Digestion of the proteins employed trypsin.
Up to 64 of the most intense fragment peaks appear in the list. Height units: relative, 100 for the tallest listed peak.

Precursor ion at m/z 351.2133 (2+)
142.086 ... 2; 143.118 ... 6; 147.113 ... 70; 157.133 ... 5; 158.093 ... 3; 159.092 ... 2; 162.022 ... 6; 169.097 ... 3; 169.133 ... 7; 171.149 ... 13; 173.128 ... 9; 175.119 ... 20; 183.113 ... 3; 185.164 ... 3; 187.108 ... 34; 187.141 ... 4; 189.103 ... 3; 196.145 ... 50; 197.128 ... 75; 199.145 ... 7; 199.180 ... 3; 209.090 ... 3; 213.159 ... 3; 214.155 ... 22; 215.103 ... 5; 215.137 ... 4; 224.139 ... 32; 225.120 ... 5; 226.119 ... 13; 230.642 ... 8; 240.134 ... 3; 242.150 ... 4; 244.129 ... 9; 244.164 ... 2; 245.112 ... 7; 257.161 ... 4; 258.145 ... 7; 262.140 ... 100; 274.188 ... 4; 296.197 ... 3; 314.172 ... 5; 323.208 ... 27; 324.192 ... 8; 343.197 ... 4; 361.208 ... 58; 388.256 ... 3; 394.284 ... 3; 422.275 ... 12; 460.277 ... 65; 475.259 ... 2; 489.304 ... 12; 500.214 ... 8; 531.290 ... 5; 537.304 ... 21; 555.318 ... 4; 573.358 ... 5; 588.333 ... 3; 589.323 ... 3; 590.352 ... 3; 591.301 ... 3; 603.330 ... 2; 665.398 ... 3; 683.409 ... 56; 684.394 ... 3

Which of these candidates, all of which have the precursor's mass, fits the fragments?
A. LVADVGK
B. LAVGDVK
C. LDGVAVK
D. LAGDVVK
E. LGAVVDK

Answer: E
Counting the matched b and y ions gives 4 for A, 4 for B, 3 for C, 6 for D and 8 for E.

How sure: 95%
Peaks accounted for:
a2	143.118
y1	147.113
int(VV-CO)	171.149
int(VD-CO)	187.108
int(VV)	199.145
a3	214.155
int(VD)	215.103
b3-H2O	224.139
y4(2+)	230.642
b3	242.150
y2-H2O	244.129
y2-NH3	245.112
y2	262.140
int(VVD)	314.172
b4-H2O	323.208
y3-H2O	343.197
y3	361.208
b5-H2O	422.275
y4	460.277
b6-H2O	537.304
b6	555.318
y6	588.333